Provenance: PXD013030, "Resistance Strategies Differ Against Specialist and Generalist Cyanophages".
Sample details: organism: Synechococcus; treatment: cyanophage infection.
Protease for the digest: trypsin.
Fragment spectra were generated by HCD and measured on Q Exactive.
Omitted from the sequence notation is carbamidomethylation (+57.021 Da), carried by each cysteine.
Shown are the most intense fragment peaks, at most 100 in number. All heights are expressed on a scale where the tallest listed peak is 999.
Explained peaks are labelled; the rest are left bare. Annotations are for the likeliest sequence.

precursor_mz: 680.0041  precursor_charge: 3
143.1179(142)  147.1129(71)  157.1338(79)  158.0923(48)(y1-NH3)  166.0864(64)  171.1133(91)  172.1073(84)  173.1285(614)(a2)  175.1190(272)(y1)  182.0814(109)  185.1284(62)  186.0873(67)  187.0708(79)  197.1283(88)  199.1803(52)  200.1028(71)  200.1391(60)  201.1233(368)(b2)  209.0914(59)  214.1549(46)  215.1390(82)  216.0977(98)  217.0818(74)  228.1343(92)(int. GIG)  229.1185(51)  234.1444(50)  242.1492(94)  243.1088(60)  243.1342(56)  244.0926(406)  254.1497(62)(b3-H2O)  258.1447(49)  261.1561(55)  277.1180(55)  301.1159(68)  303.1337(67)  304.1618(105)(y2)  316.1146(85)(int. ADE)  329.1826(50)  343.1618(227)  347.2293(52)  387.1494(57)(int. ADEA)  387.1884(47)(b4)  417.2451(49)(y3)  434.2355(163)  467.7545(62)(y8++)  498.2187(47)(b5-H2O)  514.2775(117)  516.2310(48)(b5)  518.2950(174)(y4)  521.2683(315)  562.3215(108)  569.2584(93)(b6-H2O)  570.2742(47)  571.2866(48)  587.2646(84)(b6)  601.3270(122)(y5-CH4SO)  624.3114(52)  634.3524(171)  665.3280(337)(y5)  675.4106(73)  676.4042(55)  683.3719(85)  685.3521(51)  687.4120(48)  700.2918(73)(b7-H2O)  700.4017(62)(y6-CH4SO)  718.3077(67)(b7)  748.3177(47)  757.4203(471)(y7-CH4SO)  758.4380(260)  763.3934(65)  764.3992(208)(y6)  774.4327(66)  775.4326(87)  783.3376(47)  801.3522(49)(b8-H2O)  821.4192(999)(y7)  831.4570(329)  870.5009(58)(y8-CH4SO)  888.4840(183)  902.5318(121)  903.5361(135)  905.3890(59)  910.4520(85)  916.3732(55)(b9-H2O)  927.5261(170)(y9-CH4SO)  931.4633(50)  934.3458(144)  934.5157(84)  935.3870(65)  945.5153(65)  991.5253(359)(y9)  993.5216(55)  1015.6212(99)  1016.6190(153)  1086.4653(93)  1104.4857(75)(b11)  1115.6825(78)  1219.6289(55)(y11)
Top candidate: TVADEAMTDLGIGVM(ox)TLER (probable, 90%)
Molecular formula: C84H144N22O32S2
Calculated monoisotopic mass: 2036.9758 Da
Matched intensity: 46%
Cleavages seen: 15 of 18
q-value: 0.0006
Residues the ladder does not order: T1-V2, A3-D4, D9-L10